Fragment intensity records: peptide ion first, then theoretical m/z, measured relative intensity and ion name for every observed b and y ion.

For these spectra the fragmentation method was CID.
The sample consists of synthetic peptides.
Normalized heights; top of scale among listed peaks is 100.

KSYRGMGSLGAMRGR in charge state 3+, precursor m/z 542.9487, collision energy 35
(175.119,18) [y1], (232.140,16) [y2], (260.145,5) [y4^2], (295.663,8) [y5^2], (296.664,3) [b5^2],
(324.174,21) [y6^2], (362.184,3) [b6^2], (379.198,5) [b3], (380.716,21) [y7^2], (388.242,8) [y3],
(424.232,8) [y8^2], (434.211,18) [b8^2], (452.743,24) [y9^2], (490.753,24) [b9^2], (518.263,18) [y10^2],
(519.282,32) [y4], (535.299,11) [b4], (546.774,50) [y11^2], (554.782,8) [b11^2], (590.319,11) [y5],
(592.320,5) [b5], (620.302,5) [b12^2], (624.824,8) [y12^2], (647.341,42) [y6], (698.353,100) [b13^2],
(706.356,29) [y13^2], (723.361,13) [b6], (726.864,39) [b14^2], (749.872,26) [y14^2], (760.425,8) [y7],
(780.382,8) [b7], (867.414,8) [b8], (980.498,5) [b9], (1037.520,3) [b10], (1108.557,3) [b11]

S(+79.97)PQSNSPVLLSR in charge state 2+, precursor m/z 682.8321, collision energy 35
(262.151,79) [y2], (265.058,5) [b2], (375.235,59) [y3], (386.240,1) [y7^2], (393.117,31) [b3],
(480.149,14) [b4], (488.319,57) [y4], (550.807,54) [y10^2], (587.388,7) [y5], (594.192,15) [b5],
(599.333,21) [y11^2], (771.472,58) [y7], (778.277,2) [b7], (877.345,20) [b8], (885.515,62) [y8],
(972.547,100) [y9], (990.429,9) [b9], (1100.606,5) [y10], (1103.513,21) [b10], (1190.545,6) [b11]

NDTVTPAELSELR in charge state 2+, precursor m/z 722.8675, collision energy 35
(230.077,6) [b2], (288.203,2) [y2], (331.125,8) [b3], (409.224,1) [y7^2], (417.246,3) [y3],
(430.193,9) [b4], (457.751,1) [y8^2], (504.278,7) [y4], (508.275,3) [y9^2], (531.241,23) [b5],
(608.333,5) [y11^2], (617.362,7) [y5], (665.846,2) [y12^2], (699.331,1) [b7], (746.404,3) [y6],
(817.441,2) [y7], (828.373,3) [b8], (914.494,100) [y8], (941.457,4) [b9], (1015.542,94) [y9],
(1028.490,2) [b10], (1114.610,18) [y10], (1157.532,1) [b11], (1215.658,7) [y11], (1270.616,2) [b12]

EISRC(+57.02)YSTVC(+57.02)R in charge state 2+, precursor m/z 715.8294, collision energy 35
(335.150,6) [y2], (434.218,4) [y3], (473.199,4) [y7^2], (486.267,7) [b4], (499.224,3) [b8^2],
(535.266,6) [y4], (551.250,4) [y8^2], (594.766,6) [y9^2], (622.298,18) [y5], (628.774,4) [b10^2],
(646.298,4) [b5], (651.308,100) [y10^2], (785.361,18) [y6], (809.361,7) [b6], (896.393,6) [b7],
(945.392,27) [y7], (997.441,6) [b8], (1096.509,17) [b9], (1256.540,10) [b10]